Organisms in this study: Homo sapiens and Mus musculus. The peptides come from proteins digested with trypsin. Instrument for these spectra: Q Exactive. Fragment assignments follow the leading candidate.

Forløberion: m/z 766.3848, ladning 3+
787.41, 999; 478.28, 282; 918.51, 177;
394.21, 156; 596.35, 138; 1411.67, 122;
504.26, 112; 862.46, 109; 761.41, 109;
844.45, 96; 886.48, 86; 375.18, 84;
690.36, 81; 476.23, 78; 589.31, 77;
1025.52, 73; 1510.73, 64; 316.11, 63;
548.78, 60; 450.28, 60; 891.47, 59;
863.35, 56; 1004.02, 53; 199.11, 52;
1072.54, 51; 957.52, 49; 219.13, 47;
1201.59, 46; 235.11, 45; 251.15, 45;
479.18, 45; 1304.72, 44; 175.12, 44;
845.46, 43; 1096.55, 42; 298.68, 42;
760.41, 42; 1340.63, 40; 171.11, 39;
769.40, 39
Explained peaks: 175.12: y1, 375.18: y3, 476.23: y4, 589.31: y5, 690.36: y6, 787.41: y7, 394.21: y7^2+, 886.48: y8, 957.52: y9, 1072.54: y10, 1201.59: y11, 251.15: b2, 478.28: b5, 761.41: b7, 862.46: b8, 1025.52: b9, 1096.55: b10, 548.78: b10^2+, 1340.63: b12, 1411.67: b13, 1510.73: b14, 769.40: y7-H2O, 844.45: b8-H2O, 504.26: b9-H2O^2+, 450.28: a5, 171.11: int. LG, 199.11: int. PT, 235.11: int. YA, 316.11: int. AED, 479.18: int. YAED
Best match: HLGGIPWTYAEDAVPTLTPCR (prob. 0.99)
Molecular formula: C104H157N27O30S; Precursor mass error: +0.7 ppm; Matched intensity: 82%; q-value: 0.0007; Species: Homo sapiens; Stretches of unproven order: H1-L2, G3-I5, P6-W7, P19-C20